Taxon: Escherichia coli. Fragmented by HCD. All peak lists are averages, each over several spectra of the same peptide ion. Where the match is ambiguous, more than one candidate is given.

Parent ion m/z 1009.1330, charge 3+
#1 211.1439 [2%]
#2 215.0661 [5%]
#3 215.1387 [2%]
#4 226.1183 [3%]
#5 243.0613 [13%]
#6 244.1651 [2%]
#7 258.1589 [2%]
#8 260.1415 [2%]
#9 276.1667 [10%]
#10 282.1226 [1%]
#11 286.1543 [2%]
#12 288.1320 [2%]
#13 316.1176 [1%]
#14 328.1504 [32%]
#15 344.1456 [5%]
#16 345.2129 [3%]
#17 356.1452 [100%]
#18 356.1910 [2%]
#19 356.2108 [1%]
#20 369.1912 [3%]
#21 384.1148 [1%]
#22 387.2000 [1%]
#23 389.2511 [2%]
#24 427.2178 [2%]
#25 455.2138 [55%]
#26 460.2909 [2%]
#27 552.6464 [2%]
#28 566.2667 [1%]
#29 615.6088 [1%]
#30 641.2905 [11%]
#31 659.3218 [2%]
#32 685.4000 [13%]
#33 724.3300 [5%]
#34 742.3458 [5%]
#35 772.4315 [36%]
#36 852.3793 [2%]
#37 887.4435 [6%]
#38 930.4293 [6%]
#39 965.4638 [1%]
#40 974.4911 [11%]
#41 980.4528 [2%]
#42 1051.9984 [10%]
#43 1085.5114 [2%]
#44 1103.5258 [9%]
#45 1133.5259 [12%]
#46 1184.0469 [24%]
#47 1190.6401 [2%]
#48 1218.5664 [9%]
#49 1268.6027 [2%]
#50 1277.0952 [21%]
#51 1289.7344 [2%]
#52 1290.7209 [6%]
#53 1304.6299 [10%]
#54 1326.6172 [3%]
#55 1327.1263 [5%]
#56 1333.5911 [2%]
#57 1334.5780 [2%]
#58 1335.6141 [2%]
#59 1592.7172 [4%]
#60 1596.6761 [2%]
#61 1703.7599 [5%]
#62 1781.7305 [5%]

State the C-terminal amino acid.
That is arginine (R).

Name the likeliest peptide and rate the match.
DDII(ox)WTYSGVRPLC(cam)DDESDSPQAITR
Match confidence: 99%
Runners-up: none

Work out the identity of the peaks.
y2+	276.1667
y3+	389.2511
y4+	460.2909
y6+	685.4000
y7+	772.4315
y9+	974.4911
y10+	1103.5258
y11+	1218.5664
y12+	1333.5911
y15+	1703.7599
y15++	852.3793
y16++	930.4293
y19++	1051.9984
y20++	1133.5259
y21++	1184.0469
y22++	1277.0952
b3+	344.1456
y2-H2O+	258.1589
y10-H2O+	1085.5114
b4-H2O+	455.2138
b5-H2O+	641.2905
b6-H2O+	742.3458
b11-H2O+	1304.6299
PL internal	211.1439
IT internal	215.1387
PQ internal	226.1183
WT-CO internal	260.1415
WT internal	288.1320
y12+ iso1	1334.5780